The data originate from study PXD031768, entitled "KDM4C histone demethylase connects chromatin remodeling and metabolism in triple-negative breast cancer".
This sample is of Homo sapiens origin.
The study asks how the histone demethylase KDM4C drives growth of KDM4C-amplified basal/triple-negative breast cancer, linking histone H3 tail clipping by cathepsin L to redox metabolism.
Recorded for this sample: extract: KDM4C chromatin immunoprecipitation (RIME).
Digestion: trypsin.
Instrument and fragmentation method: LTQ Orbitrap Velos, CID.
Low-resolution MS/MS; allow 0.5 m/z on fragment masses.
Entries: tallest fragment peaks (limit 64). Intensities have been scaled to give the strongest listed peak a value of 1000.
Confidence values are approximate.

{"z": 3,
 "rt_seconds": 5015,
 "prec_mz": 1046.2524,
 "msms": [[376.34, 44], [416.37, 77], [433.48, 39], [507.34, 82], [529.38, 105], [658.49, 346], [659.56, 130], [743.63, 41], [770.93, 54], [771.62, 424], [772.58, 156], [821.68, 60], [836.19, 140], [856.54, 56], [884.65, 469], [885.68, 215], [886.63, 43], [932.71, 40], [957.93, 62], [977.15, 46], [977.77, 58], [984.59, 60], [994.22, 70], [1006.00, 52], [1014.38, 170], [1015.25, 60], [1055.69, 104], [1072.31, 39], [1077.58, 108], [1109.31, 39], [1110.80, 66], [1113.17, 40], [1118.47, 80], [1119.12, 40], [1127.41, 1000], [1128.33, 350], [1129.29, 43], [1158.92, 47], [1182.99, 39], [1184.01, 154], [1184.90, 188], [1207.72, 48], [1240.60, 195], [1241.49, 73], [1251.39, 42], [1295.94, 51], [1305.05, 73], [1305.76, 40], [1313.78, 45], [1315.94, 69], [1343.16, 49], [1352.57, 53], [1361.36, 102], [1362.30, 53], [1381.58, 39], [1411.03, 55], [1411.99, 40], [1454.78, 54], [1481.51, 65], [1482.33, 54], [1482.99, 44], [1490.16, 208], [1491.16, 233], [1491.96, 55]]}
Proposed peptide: (+229.16)-SVLELIPELNEK(+229.16)EEAYNSLMK(+229.16)
Certainty: almost certain
Other candidates: none in contention
PTMs: a TMT 6/10/11-plex tag on the N-terminus, a TMT 6/10/11-plex tag on K12 and a TMT 6/10/11-plex tag on K21; Calculated monoisotopic mass: 3135.7346 Da; Share of listed intensity explained: 64%; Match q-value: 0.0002; Organism: Homo sapiens
Fragment matches:
m/z 376.34: y1
m/z 416.37: b2
m/z 507.34: y2
m/z 529.38: b3
m/z 658.49: b4
m/z 659.56: b4 isotope
m/z 771.62: b5
m/z 772.58: b5 isotope
m/z 836.19: y10^2+
m/z 884.65: b6
m/z 885.68: b6 isotope
m/z 977.15: b13^2+
m/z 984.59: y6
m/z 1014.38: y13^2+
m/z 1055.69: y7
m/z 1077.58: b15^2+
m/z 1110.80: b8
m/z 1127.41: y15^2+
m/z 1158.92: b16^2+
m/z 1184.01: y16^2+
m/z 1184.90: y8
m/z 1240.60: y17^2+
m/z 1313.78: y9
m/z 1315.94: b19^2+
m/z 1361.36: y19^2+
m/z 1411.03: y20^2+